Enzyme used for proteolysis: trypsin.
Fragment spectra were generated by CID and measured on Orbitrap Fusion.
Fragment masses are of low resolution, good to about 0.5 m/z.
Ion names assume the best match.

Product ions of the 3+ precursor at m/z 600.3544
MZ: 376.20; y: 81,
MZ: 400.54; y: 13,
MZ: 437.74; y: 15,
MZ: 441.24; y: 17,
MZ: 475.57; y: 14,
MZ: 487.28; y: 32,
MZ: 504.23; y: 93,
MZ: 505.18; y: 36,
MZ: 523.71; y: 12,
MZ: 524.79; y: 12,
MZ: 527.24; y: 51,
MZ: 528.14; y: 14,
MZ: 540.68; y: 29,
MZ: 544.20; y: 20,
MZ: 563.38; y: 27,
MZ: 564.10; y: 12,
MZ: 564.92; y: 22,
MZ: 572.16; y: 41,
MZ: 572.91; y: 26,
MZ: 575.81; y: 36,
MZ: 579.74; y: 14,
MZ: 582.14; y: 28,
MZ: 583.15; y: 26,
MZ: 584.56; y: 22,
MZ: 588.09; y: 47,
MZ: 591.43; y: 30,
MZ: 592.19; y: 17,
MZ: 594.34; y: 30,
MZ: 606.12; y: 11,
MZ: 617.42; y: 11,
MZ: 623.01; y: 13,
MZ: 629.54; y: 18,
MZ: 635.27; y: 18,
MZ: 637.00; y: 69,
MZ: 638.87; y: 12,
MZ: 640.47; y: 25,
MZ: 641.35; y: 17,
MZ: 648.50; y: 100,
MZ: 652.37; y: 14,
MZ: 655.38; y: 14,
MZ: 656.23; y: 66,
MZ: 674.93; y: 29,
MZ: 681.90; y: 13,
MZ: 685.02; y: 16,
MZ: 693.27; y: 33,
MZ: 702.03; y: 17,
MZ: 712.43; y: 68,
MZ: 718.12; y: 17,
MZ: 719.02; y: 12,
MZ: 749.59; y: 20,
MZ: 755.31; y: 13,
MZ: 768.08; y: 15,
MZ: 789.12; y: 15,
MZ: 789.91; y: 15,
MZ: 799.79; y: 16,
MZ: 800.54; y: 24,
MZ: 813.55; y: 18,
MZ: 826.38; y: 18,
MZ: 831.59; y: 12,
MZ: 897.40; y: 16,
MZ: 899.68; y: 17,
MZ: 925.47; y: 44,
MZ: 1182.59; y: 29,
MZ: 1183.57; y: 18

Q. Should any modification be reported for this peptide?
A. Affirmative: a TMT 6/10/11-plex tag on K14.

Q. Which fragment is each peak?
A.
376.20 y1
504.23 y2
617.42 y3
437.74 y5++
572.16 y8++
637.00 y9++
693.27 y10++
656.23 b6
826.38 b8
925.47 b9
1182.59 b11
648.50 b12++
712.43 b13++
487.28 y6++ or y2-NH3
527.24 b5 or b10++
594.34 precursor-H2O+++
505.18 y2 13C
1183.57 b11 13C

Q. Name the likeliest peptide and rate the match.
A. ATQLLEGLVQELQK[+229.1629]
Confidence: 0.99

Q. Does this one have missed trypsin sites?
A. Missed sites: 0.

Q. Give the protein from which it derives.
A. Signal transducer and activator of transcription 5A (STAT5A, P42229), residues 57 to 70 (shared; other genes: 1).

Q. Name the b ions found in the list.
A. b6, b8, b9, b11, b12 and b13.